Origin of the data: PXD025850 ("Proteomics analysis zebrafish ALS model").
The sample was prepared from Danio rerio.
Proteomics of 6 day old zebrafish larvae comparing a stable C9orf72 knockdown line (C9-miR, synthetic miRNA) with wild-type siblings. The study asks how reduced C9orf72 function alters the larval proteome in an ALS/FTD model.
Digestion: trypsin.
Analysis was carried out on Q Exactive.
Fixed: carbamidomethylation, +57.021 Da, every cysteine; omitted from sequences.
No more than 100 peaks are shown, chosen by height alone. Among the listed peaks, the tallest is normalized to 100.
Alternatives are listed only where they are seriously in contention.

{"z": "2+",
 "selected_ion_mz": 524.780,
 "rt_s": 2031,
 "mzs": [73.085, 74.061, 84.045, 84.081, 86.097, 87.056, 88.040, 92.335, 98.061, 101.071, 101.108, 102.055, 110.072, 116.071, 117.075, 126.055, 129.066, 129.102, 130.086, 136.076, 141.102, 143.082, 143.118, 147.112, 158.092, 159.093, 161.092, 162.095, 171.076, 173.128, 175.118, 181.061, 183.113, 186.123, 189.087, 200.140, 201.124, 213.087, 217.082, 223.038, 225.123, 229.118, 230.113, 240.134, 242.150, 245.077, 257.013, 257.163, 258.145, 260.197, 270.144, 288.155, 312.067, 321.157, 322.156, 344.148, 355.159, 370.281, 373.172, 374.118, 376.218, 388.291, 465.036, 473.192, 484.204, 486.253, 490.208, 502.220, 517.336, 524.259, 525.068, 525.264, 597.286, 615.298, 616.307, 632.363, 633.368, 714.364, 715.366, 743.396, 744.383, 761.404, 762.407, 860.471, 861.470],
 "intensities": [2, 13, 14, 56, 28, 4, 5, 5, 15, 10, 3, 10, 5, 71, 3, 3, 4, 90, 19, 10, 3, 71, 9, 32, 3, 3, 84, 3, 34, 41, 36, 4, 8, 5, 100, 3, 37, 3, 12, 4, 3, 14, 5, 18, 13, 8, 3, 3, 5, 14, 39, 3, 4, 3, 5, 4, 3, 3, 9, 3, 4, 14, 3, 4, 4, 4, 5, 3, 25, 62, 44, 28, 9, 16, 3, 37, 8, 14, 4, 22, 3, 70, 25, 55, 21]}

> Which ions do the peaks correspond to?
imm(T) = 74.061, imm(E-H2O) = 84.045, imm(K-NH3) = 84.081, imm(L/I) = 86.097, imm(D) = 88.040, imm(K) = 101.108, imm(E) = 102.055, y1-H2O = 129.102, y1-NH3 = 130.086, y1 = 147.112, a2 = 161.092, a2 isotope = 162.095, b2-H2O = 171.076, int(TV-CO) = 173.128, int(TV-H2O) = 183.113, b2 = 189.087, int(TV) = 201.124, int(ED-CO) = 217.082, int(VE) = 229.118, int(EK-H2O) = 240.134, int(ED) = 245.077, int(EK) = 258.145, y2 = 260.197, b3-H2O = 270.144, b3 = 288.155, int(VED) = 344.148, int(DEK-H2O) = 355.159, y3-H2O = 370.281, int(DEK) = 373.172, int(EDE) = 374.118, y3 = 388.291, int(DEKL) = 486.253, y4 = 517.336, y5 = 632.363, y5 isotope = 633.368, y6-H2O = 743.396, y6-NH3 = 744.383, y6 = 761.404, y6 isotope = 762.407, y7 = 860.471, y7 isotope = 861.470

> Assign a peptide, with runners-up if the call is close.
STVEDEKLK, probability 99%

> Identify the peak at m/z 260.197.
It is y2 at m/z 260.197: the last 2 residues (LK), charge 1+.

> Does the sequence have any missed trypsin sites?
Cleavage was missed after K7, for a total of 1.